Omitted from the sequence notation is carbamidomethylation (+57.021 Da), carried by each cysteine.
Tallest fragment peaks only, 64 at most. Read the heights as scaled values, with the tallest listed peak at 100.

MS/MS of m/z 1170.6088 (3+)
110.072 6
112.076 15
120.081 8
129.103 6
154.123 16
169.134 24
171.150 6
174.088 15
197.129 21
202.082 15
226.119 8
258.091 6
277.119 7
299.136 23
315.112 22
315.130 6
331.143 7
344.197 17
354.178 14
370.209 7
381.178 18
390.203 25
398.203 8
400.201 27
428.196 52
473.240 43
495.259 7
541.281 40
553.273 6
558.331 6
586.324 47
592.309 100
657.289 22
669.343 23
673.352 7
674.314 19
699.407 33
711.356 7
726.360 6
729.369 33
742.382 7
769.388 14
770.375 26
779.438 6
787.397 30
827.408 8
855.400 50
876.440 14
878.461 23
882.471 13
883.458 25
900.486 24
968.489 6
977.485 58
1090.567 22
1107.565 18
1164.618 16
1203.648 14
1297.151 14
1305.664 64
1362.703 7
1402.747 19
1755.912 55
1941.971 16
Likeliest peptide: NSPVFELLPCGIIQGEPGAQAQLITFHPSFNK
Match confidence: 90%
Formula: C160H245N41O46S
Calculated monoisotopic mass: 3508.7813 Da
Intensity explained: 85%
Backbone bonds with an ion: 16 of 31
Observed mass: 3508.805 Da
Peak identities: imm H at 110.072; imm F at 120.081; y1-H2O at 129.103; internal PV-CO at 169.134; a2 at 174.088; internal PV at 197.129; b2 at 202.082; internal PGA at 226.119; internal PC at 258.091; internal FE at 277.119; b3 at 299.136; internal PCG at 315.112; internal QGE at 315.130; internal CGI at 331.143; internal PVF at 344.197; internal PGAQ at 354.178; a4 at 370.209; b4-NH3 at 381.178; internal FEL at 390.203; b4 at 398.203; internal LPCG at 428.196; internal PVFE at 473.240; y4 at 495.259; internal PCGII at 541.281; internal PGAQAQ at 553.273; internal PVFEL at 586.324; y5 at 592.309; b6-NH3 at 657.289; internal PCGIIQ at 669.343; b6 at 674.314; internal PVFELL at 699.407; y6-H2O at 711.356; y6 at 729.369; b7-H2O at 769.388; b7-NH3 at 770.375; b7 at 787.397; y7 at 876.440; y16^2 at 878.461; b8-H2O at 882.471; b8-NH3 at 883.458; b8 at 900.486; y8 at 977.485; y9 at 1090.567; y10 at 1203.648; y24-NH3^2 at 1297.151; y24^2 at 1305.664; y12 at 1402.747; y16 at 1755.912; y18 at 1941.971

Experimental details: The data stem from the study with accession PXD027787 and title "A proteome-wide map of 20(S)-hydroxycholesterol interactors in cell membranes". The biological source of the sample is Mus musculus. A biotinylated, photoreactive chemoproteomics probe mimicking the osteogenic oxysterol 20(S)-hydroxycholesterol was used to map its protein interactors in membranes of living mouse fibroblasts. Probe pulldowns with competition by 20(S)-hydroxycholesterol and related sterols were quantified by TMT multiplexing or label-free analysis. The sample: strain: NIH3T3; material: cell lysate; extract: biotinylated 20(S)-hydroxycholesterol probe pulldown. The protease used was trypsin. The method of fragmentation was HCD.